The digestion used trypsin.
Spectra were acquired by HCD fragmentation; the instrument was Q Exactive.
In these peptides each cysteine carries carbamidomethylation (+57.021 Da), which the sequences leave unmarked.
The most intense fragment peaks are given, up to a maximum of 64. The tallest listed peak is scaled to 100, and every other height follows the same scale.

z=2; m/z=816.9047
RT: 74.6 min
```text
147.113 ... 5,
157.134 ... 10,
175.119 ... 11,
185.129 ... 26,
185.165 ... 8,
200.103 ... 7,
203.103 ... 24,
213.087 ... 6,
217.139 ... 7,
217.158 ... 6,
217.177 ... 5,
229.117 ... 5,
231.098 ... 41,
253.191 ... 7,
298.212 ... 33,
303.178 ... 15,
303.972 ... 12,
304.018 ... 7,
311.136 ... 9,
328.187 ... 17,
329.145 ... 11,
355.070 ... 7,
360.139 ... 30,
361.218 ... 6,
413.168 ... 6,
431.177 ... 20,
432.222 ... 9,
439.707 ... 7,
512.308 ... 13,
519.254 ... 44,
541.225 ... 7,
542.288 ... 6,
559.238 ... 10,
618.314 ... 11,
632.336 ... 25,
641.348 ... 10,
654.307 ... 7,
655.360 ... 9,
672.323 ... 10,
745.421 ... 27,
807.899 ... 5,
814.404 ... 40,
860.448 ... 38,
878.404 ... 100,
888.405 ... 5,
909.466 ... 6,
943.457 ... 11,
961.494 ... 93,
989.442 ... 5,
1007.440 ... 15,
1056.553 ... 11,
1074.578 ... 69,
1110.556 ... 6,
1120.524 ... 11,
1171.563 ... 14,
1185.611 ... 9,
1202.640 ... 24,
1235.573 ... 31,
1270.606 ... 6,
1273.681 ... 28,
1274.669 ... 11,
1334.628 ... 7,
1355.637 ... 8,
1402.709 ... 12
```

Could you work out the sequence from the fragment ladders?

The neutral mass of the precursor (m/z 816.9047, 2+) is 1631.795 Da.

The y series is read from the C-terminus and starts from water plus a proton (19.018):
y1 175.119: +156.101 = R
y2 303.178: +128.059 = Q
y3 432.222: +129.044 = E
y4 519.254: +87.032 = S
y5 632.336: +113.082 = L/I
y6 745.421: +113.085 = L/I
y7 860.448: +115.027 = D
y8 961.494: +101.046 = T
y9 1074.578: +113.084 = L/I
y10 1202.640: +128.062 = Q
y11 1273.681: +71.041 = A
y12 1402.709: +129.028 = E
Gap between the last y ion and the whole peptide (MH+): 230.09 = a gap (could be E + T, or M + V, in either order)

With a proton (1.007) as the starting point, the b ladder from the N-terminus reads:
b2 231.098: +230.091 = a gap (could be E + T, or M + V, in either order)
b3 360.139: +129.041 = E
b4 431.177: +71.038 = A
b5 559.238: +128.061 = Q
b6 672.323: +113.085 = L/I
b8 888.405: +216.082 = a gap (could be D + T, or E + S, in either order)

Putting the steps together: <gap 230.091>EAQLTDLLSEQR. This is not a full sequence. I and L are not distinguished.

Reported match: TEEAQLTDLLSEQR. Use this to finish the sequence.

TE weighs 230.090, for the gap of 230.091.
Whole peptide: calculated 1631.800 Da, measured 1631.795.

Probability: 99%
Peak labels:
y1	175.119
int(AQ)	200.103
a2	203.103
b2-H2O	213.087
int(DL)	229.117
b2	231.098
y2	303.178
int(EAQ-H2O)	311.136
int(EAQ)	329.145
b3	360.139
b4-H2O	413.168
b4	431.177
y3	432.222
y4	519.254
b5-H2O	541.225
b5	559.238
y5	632.336
b6-H2O	654.307
b6	672.323
y6	745.421
parent-H2O++	807.899
y7	860.448
b8	888.405
y8	961.494
y9	1074.578
y10-NH3	1185.611
y10	1202.640
y11	1273.681
y12	1402.709
Likely also present: AILVDLEPGTM[Oxidation]DSVR [z=2] - b2 185.129, b3 298.212, y3 361.218, b5 512.308, y8 878.404, y9 1007.440, y10 1120.524, y12 1334.628